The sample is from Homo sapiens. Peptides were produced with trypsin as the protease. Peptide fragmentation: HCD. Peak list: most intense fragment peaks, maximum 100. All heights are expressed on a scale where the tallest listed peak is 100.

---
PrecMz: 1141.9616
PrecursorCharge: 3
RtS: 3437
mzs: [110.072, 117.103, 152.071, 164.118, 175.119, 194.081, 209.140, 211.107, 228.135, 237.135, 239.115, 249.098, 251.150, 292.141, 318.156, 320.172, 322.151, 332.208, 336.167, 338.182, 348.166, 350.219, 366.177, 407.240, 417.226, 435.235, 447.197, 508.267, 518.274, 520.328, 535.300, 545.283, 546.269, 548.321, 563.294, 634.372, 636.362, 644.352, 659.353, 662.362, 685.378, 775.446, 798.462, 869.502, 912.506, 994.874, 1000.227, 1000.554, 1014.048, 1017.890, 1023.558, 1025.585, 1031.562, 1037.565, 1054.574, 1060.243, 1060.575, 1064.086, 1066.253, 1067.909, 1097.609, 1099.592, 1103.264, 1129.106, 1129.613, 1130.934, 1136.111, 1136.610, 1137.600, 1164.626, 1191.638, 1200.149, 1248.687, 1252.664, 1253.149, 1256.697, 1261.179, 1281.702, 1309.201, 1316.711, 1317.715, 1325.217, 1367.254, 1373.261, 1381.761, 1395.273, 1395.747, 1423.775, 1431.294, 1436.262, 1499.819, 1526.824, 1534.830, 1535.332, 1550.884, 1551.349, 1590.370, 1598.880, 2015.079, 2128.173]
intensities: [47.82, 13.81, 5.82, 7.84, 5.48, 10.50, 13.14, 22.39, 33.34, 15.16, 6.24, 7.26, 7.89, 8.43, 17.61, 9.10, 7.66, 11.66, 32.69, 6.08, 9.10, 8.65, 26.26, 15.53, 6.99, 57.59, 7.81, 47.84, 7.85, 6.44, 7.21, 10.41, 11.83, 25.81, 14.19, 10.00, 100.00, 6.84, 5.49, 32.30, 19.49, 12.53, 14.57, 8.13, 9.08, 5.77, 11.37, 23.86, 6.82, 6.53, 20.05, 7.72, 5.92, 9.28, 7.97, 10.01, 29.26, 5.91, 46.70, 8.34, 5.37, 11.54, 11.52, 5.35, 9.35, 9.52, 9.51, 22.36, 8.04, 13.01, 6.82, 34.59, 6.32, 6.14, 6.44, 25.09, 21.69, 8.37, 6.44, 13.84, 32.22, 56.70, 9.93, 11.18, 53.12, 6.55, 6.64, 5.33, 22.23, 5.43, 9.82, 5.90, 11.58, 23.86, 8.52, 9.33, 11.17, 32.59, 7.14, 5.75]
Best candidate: VQPTHVIHLAAMVGGLFRNIKYNLDFWRK (90%)
Modified residues: none
Calculated monoisotopic mass: 3422.8550 Da
Explained intensity: 57%
Species: Homo sapiens
Observed mass: 3422.863 Da
Residues whose order the peaks leave open: V1-Q2, P3-T4, M12-V13, G14-D25, F26-K29
Peak labels: 110.072 [imm. H], 209.140 [internal HV-CO], 211.107 [b2-NH3], 228.135 [b2], 237.135 [internal HV], 239.115 [internal TH], 251.150 [internal IH], 318.156 [internal PTH-H2O], 320.172 [internal THV-H2O], 336.167 [internal PTH], 338.182 [internal THV], 350.219 [internal HVI], 435.235 [internal PTHV], 535.300 [a5], 545.283 [b5-H2O], 546.269 [b5-NH3], 548.321 [internal PTHVI], 563.294 [b5], 636.362 [y4], 644.352 [b6-H2O], 662.362 [b6], 685.378 [internal PTHVIH], 775.446 [b7], 912.506 [b8], 1014.048 [y16^2], 1025.585 [b9], 1054.574 [y17-H2O^2], 1066.253 [y27^3], 1129.106 [y18^2], 1129.613 [y18^2 13C], 1164.626 [y19^2], 1191.638 [y20-NH3^2], 1200.149 [y20^2], 1256.697 [y21^2], 1316.711 [y22-NH3^2], 1325.217 [y22^2], 1381.761 [y23^2], 1431.294 [y24^2], 1499.819 [y25^2], 1590.370 [y27-NH3^2], 1598.880 [y27^2]